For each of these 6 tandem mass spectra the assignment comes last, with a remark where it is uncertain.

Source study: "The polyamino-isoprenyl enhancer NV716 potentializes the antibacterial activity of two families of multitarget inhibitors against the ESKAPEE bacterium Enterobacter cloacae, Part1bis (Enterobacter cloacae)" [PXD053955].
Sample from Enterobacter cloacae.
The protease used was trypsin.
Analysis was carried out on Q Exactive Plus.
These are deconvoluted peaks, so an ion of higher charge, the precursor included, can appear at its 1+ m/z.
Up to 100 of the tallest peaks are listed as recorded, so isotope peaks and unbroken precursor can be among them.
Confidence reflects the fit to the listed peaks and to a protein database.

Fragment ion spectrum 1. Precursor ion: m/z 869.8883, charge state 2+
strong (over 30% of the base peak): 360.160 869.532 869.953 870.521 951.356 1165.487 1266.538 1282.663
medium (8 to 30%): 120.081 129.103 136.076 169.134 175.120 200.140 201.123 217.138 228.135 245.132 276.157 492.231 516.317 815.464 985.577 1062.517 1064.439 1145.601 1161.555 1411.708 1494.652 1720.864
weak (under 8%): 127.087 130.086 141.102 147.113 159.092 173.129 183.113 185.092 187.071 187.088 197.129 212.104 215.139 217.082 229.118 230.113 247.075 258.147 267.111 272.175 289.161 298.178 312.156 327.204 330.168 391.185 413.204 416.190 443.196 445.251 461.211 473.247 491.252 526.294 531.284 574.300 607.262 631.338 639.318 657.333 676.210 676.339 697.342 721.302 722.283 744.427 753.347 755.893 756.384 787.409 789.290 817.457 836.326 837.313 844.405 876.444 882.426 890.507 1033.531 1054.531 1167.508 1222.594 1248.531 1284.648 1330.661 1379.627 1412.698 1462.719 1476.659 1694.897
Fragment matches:
m/z 147.11: y1
m/z 276.16: y2
m/z 391.19: y3
m/z 492.23: y4
m/z 607.26: y5
m/z 722.28: y6
m/z 837.31: y7
m/z 951.36: y8
m/z 1064.44: y9
m/z 1165.49: y10
m/z 1266.54: y11
m/z 1379.63: y12
m/z 1494.65: y13
m/z 245.13: b2
m/z 360.16: b3
m/z 473.25: b4
m/z 574.30: b5
m/z 129.10: y1-H2O
m/z 130.09: y1-NH3
m/z 258.15: y2-H2O
m/z 1248.53: y11-H2O
m/z 1476.66: y13-H2O
m/z 657.33: b6-H2O
m/z 217.14: a2
m/z 445.25: a4
m/z 312.16: internal DLT-H2O
m/z 330.17: internal DLT
m/z 461.21: internal MDLT
Candidate peptides:
1) LMDLTTLNDDDTN(deam)EK (confidence 99%)
PTMs: deamidation on N13
Molecular formula: C70H115N17O32S

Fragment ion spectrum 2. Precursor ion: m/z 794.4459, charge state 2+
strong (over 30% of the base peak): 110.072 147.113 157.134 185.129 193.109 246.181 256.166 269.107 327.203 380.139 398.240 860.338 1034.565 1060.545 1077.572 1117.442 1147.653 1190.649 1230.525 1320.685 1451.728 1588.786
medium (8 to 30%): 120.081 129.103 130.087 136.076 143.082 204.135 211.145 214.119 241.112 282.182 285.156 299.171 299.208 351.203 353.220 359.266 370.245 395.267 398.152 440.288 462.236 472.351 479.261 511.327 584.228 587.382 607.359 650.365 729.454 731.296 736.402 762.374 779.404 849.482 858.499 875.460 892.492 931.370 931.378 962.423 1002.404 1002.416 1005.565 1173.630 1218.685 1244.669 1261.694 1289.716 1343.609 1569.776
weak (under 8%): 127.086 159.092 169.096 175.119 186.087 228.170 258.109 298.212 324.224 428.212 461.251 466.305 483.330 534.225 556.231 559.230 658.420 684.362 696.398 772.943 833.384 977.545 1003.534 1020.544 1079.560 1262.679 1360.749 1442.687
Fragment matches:
m/z 147.11: y1
m/z 204.14: y2
m/z 351.20: y3
m/z 479.26: y4
m/z 650.37: y5
m/z 779.40: y6
m/z 892.49: y7
m/z 1020.54: y8
m/z 1077.57: y9
m/z 1190.65: y10
m/z 1261.69: y11
m/z 185.13: b2
m/z 256.17: b3
m/z 327.20: b4
m/z 398.24: b5
m/z 511.33: b6
m/z 696.40: b8
m/z 129.10: y1-H2O
m/z 130.09: y1-NH3
m/z 461.25: y4-H2O
m/z 462.24: y4-NH3
m/z 762.37: y6-NH3
m/z 875.46: y7-NH3
m/z 1060.55: y9-NH3
m/z 1173.63: y10-NH3
m/z 1244.67: y11-NH3
m/z 684.36: b13-NH3++
m/z 157.13: a2
m/z 228.17: a3
m/z 299.21: a4
m/z 370.25: a5
m/z 483.33: a6
m/z 214.12: internal AAA
m/z 299.17: internal LGQ
m/z 428.21: internal GQIE
m/z 120.08: imm F
Candidate peptides:
1) ALAAALGQIEK(carb)QFGK (confidence 90%)
PTMs: carbamylation on K11
Molecular formula: C71H118N20O21

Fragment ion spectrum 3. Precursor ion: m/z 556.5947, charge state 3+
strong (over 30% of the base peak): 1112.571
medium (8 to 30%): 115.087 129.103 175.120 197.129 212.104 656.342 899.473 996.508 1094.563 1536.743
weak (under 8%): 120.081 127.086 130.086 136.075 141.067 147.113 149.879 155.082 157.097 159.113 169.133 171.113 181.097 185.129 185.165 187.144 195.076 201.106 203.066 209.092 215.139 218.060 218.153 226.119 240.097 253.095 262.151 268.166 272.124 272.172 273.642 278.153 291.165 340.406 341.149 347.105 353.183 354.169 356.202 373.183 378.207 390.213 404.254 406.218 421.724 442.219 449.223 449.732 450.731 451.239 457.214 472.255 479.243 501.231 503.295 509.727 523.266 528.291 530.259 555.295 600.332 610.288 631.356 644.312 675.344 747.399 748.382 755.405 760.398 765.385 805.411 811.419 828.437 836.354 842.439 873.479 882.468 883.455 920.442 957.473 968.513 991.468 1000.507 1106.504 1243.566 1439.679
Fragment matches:
m/z 147.11: y1
m/z 291.17: y3
m/z 404.25: y4
m/z 748.38: y7
m/z 805.41: y8
m/z 920.44: y9
m/z 991.47: y10
m/z 1106.50: y11
m/z 1243.57: y12
m/z 1439.68: y14
m/z 1536.74: y15
m/z 129.10: y1-H2O
m/z 130.09: y1-NH3
m/z 201.11: a2
Candidate peptides:
1) MPPVHDAN(deam)GSQELGSK (confidence 90%)
PTMs: deamidation on N8
Molecular formula: C69H110N20O26S

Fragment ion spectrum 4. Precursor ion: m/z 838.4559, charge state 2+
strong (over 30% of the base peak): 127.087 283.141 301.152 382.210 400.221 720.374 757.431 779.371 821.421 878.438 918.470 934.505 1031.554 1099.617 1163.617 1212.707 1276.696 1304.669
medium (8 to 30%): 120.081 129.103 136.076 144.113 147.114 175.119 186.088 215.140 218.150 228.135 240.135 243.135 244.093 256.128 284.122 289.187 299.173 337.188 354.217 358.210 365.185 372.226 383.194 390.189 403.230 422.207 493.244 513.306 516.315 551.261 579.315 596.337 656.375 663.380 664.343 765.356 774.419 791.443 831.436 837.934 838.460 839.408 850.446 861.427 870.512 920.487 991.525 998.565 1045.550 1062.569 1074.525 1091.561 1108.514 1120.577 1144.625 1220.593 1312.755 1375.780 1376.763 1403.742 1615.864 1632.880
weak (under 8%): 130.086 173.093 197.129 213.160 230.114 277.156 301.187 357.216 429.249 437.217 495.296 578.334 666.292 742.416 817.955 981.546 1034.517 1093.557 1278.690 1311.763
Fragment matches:
m/z 147.11: y1
m/z 218.15: y2
m/z 365.19: y3
m/z 422.21: y4
m/z 493.24: y5
m/z 720.37: y8
m/z 821.42: y9
m/z 934.51: y10
m/z 1062.57: y11
m/z 1163.62: y12
m/z 1276.70: y13
m/z 1375.78: y14
m/z 301.15: b2
m/z 400.22: b3
m/z 513.31: b4
m/z 742.42: b6
m/z 656.38: b13++
m/z 129.10: y1-H2O
m/z 130.09: y1-NH3
m/z 301.19: y3-CH4SO
m/z 358.21: y4-CH4SO
m/z 429.25: y5-CH4SO
m/z 870.51: y10-CH4SO
m/z 998.57: y11-CH4SO
m/z 1045.55: y11-NH3
m/z 1099.62: y12-CH4SO
m/z 1212.71: y13-CH4SO
m/z 1311.76: y14-CH4SO
m/z 283.14: b2-H2O
m/z 284.12: b2-NH3
m/z 382.21: b3-H2O
m/z 383.19: b3-NH3
m/z 495.30: b4-H2O
m/z 596.34: b5-H2O
m/z 372.23: a3
m/z 838.46: precursor++
m/z 197.13: internal IT-H2O
m/z 213.16: internal VI
m/z 215.14: internal IT
m/z 228.14: internal GGL
m/z 230.11: internal TQ
m/z 299.17: internal GGLA
Candidate peptides:
1) EK(carb)VITQLTGGLAGM(ox)AK (confidence 80%)
2) (carb)-EKVITQLTGGLAGM(ox)AK (confidence 10%)
Positional isomers that this scan does not fully resolve.

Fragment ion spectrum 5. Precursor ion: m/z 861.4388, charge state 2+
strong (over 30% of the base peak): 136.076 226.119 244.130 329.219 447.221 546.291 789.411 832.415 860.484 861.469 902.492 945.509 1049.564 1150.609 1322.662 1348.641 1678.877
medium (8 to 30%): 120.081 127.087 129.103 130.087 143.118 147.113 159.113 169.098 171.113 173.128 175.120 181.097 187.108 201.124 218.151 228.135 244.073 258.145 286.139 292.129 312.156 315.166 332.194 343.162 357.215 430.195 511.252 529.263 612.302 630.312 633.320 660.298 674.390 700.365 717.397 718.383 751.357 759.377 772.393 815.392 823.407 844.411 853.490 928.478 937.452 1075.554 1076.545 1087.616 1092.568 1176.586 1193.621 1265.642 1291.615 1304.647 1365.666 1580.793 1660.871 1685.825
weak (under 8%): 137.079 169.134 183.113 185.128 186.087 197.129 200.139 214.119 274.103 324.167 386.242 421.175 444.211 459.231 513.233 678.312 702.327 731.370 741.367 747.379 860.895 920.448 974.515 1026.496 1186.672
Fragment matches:
m/z 147.11: y1
m/z 218.15: y2
m/z 332.19: y3
m/z 447.22: y4
m/z 546.29: y5
m/z 717.40: y6
m/z 832.42: y7
m/z 945.51: y8
m/z 1092.57: y9
m/z 1193.62: y10
m/z 1365.67: y12
m/z 187.11: b2
m/z 244.13: b3
m/z 357.22: b4
m/z 529.26: b6
m/z 630.31: b7
m/z 1176.59: b11
m/z 129.10: y1-H2O
m/z 130.09: y1-NH3
m/z 200.14: y2-H2O
m/z 201.12: y2-NH3
m/z 315.17: y3-NH3
m/z 430.20: y4-NH3
m/z 700.37: y6-NH3
m/z 815.39: y7-NH3
m/z 928.48: y8-NH3
m/z 1075.55: y9-NH3
m/z 1291.62: y11-NH3
m/z 1348.64: y12-NH3
m/z 731.37: y13-NH3++
m/z 169.10: b2-H2O
m/z 226.12: b3-H2O
m/z 511.25: b6-H2O
m/z 612.30: b7-H2O
m/z 759.38: b8-H2O
m/z 159.11: a2
m/z 329.22: a4
m/z 143.12: internal GL-CO
m/z 171.11: internal GL
m/z 186.09: internal NA
m/z 228.14: internal GLG
m/z 258.15: internal SGL
m/z 274.10: internal GDT
m/z 286.14: internal LGD
m/z 343.16: internal GLGD
m/z 421.18: internal GDTF
m/z 120.08: imm F
Candidate peptides:
1) VSGLGDTFIDK(carb)VDNAK (confidence 90%)
PTMs: carbamylation on K11
Molecular formula: C74H120N20O27

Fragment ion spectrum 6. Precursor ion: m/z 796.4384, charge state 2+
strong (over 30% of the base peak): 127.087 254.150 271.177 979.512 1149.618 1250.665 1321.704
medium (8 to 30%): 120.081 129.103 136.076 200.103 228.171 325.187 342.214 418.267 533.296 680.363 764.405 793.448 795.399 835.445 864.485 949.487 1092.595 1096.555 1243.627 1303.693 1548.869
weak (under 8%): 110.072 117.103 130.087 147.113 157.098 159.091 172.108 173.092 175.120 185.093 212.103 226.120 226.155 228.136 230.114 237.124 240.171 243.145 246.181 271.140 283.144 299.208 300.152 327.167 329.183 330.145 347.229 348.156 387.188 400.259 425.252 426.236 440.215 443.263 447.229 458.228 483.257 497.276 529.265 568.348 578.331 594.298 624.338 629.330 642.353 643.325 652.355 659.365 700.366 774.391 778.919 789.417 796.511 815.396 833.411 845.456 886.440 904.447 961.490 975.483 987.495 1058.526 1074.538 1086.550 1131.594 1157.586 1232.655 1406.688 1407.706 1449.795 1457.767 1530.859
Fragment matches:
m/z 147.11: y1
m/z 246.18: y2
m/z 347.23: y3
m/z 418.27: y4
m/z 533.30: y5
m/z 680.36: y6
m/z 793.45: y7
m/z 864.49: y8
m/z 979.51: y9
m/z 1092.60: y10
m/z 1149.62: y11
m/z 1250.67: y12
m/z 1321.70: y13
m/z 271.18: b2
m/z 342.21: b3
m/z 443.26: b4
m/z 129.10: y1-H2O
m/z 130.09: y1-NH3
m/z 228.17: y2-H2O
m/z 400.26: y4-H2O
m/z 1232.66: y12-H2O
m/z 1303.69: y13-H2O
m/z 652.36: y13-H2O++
m/z 254.15: b2-NH3
m/z 325.19: b3-NH3
m/z 425.25: b4-H2O
m/z 426.24: b4-NH3
m/z 483.26: b5-NH3
m/z 1157.59: b11-NH3
m/z 173.09: internal AT
m/z 212.10: internal ATG-H2O
m/z 230.11: internal ATG
m/z 243.15: internal K(carb)A
m/z 387.19: internal TGLD
m/z 120.08: imm F
Candidate peptides:
1) VK(carb)ATGLDALFDATVK (confidence 90%)
PTMs: carbamylation on K2
Molecular formula: C71H118N18O23